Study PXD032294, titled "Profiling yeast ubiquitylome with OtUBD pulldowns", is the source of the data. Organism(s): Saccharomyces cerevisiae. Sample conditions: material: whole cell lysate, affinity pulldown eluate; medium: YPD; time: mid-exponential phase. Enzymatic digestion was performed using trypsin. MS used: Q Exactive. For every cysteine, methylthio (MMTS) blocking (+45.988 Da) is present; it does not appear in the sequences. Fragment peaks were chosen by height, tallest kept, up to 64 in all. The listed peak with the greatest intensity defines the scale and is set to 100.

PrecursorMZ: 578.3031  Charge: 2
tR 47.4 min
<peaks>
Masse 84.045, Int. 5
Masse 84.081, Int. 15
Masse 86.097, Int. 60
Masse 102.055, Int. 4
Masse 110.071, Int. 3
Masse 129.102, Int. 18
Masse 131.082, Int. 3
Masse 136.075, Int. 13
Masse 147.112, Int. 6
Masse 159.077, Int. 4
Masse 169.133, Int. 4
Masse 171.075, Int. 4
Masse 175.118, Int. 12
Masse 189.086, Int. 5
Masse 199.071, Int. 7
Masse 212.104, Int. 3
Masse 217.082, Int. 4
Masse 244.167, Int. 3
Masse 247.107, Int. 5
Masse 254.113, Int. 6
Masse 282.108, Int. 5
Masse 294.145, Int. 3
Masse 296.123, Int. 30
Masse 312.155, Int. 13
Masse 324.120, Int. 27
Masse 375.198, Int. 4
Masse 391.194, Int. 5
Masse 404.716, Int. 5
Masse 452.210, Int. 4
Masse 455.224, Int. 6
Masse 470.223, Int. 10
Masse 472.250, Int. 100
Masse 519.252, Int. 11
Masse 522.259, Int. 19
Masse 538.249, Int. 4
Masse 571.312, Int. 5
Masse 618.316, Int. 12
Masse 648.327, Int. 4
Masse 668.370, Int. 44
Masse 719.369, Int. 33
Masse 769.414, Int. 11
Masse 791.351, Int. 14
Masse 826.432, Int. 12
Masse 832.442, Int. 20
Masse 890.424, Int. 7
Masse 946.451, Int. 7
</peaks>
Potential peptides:
#1 ESLGTPVPNNK 0.99
Modified residues: none
Precursor error: -1.3 ppm
Protein: DNA repair/transcription protein MET18/MMS19 (MET18, P40469)
Location: 447-457
Species: Saccharomyces cerevisiae
Precursor neutral mass: 1154.592 Da
Labelled peaks: 472.250 (y4) | 86.097 (imm(L/I)) | 668.370 (y6) | 129.102 (y1-H2O) | 84.081 (imm(K-NH3)) | 312.155 (b3-H2O) | 826.432 (y8) | 769.414 (y7) | 470.223 (b5-H2O) | 199.071 (b2-H2O) | 147.112 (y1) | 455.224 (y4-NH3) | 189.086 (a2) | 404.716 (y8-H2O²⁺) | 571.312 (y5) | 84.045 (imm(E-H2O)) | 217.082 (b2) | 102.055 (a1) | 159.077 (int(GT)) | 375.198 (y3) | 212.104 (int(PN)) | 131.082 (int(GT-CO))